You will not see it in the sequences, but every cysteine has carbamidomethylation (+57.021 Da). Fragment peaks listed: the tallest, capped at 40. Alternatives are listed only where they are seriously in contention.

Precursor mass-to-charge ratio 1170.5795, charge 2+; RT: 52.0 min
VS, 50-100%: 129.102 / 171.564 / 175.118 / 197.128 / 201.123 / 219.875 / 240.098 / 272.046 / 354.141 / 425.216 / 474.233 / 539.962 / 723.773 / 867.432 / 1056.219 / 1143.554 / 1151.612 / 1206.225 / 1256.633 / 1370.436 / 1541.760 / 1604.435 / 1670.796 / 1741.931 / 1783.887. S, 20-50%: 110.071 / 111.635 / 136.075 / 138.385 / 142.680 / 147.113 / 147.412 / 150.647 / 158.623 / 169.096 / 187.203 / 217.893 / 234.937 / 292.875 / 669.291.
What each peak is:
m/z 175.118: y1 +R
m/z 867.432: y8
m/z 1143.554: y10 +FE
m/z 1256.633: y11 +L
m/z 1541.760: y14 +GEV
m/z 1670.796: y15 +E
m/z 1783.887: y16 +I
m/z 240.098: b2-NH3
m/z 354.141: b3-NH3
m/z 136.075: imm. Y
Top candidate: QQNVSIEGEVLFEGNYSLTGR
Est. probability: 90%
Modifications: none
Elemental formula: C101H158N28O36
Precursor error: +2.2 ppm
Bond coverage: 7 of 20
Order not shown by the fragments: Q1-S5, G8-V10, F12-E13, G14-G20

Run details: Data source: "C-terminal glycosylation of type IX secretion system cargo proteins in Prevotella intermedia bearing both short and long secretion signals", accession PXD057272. Taxonomy: Prevotella intermedia ATCC 25611 = DSM 20706. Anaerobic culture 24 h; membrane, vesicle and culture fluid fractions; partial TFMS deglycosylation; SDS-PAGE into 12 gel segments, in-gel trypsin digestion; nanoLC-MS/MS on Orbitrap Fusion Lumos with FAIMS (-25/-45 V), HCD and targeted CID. Conditions of this sample: strain: ATCC 25611; medium: brain-heart infusion and tryptic soy broth with hemin, vitamin K and cysteine; time: 24 h growth. The protein sample was treated with trypsin for digestion. Instrument of acquisition: Orbitrap Fusion Lumos.